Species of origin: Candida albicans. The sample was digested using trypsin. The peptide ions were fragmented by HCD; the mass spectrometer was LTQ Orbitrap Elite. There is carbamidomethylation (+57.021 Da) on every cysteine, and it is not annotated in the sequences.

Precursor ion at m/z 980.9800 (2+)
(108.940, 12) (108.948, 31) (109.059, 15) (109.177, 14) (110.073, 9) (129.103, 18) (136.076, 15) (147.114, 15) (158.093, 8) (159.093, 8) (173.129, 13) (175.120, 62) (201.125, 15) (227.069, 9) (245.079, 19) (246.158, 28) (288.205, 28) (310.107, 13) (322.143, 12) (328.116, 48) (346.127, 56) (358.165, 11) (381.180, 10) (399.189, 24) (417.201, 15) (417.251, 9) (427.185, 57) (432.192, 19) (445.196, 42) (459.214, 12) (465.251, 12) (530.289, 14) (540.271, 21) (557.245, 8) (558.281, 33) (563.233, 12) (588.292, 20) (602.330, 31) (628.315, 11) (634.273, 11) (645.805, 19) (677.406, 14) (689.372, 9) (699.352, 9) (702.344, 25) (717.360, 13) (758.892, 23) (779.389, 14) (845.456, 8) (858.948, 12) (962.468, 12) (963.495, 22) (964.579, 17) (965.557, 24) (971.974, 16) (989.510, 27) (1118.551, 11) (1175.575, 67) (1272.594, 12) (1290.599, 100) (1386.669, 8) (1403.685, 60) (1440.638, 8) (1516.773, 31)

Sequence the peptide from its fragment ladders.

The precursor's neutral mass is 1959.945 Da, given m/z 980.9800 and charge 2+.

y ladder, read from the C-terminal end, beginning with water plus a proton (19.018):
y1 175.120: +156.102 = R
y2 246.158: +71.038 = A
y(n) 602.330: +356.172 = residues not identified by this step
y(n) 717.360: +115.030 = D
y(n) 845.456: +128.096 = K
y(n) 989.510: +144.054 = a gap (could be G + S, in either order)
y(n) 1118.551: +129.041 = E
y(n) 1175.575: +57.024 = G
y(n) 1290.599: +115.024 = tentatively D
y(n) 1403.685: +113.086 = L/I
y(n) 1516.773: +113.088 = L/I
What remains between the final y ion and the whole peptide (MH+)? 444.18 = residues not identified by this step

b ladder, read from the N-terminal end, beginning with a proton (1.007):
b2 245.079: +244.072 = a gap (could be D + E, or M(+15.99) + P, in either order)
b3 346.127: +101.048 = T
b4 445.196: +99.069 = V
b5 558.281: +113.085 = L/I

That gives {244.072}TVLL{115.024}GE{144.054}KD{356.172}AR; these steps do not settle the rest. Mass does not tell L from I, so L stands for either.

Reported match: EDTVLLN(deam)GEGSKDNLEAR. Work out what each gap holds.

ED weighs 244.070, for the gap of 244.072.
N(deam) weighs 115.027, for the gap of 115.024.
GS weighs 144.053, for the gap of 144.054.
NLE weighs 356.170, for the gap of 356.172.
Whole peptide: calculated 1959.939 Da, measured 1959.945.

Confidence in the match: 99%
Assignments: y1-NH3 (158.093), int(TV-CO) (173.129), y1 (175.120), int(TV) (201.125), b2-H2O (227.069), b2 (245.079), y2 (246.158), b3-H2O (328.116), b3 (346.127), a4 (417.201), b4-H2O (427.185), b4 (445.196), a5 (530.289), b5-H2O (540.271), b5 (558.281), y11^2 (588.292), y5 (602.330), y12^2 (645.805), y6-H2O (699.352), y13^2 (702.344), y6 (717.360), y14^2 (758.892), y7 (845.456), y16^2 (858.948), precursor-H2O^2 (971.974), y9 (989.510), y10 (1118.551), y11 (1175.575), y12-H2O (1272.594), y12 (1290.599), y13-NH3 (1386.669), y13 (1403.685), y14 (1516.773)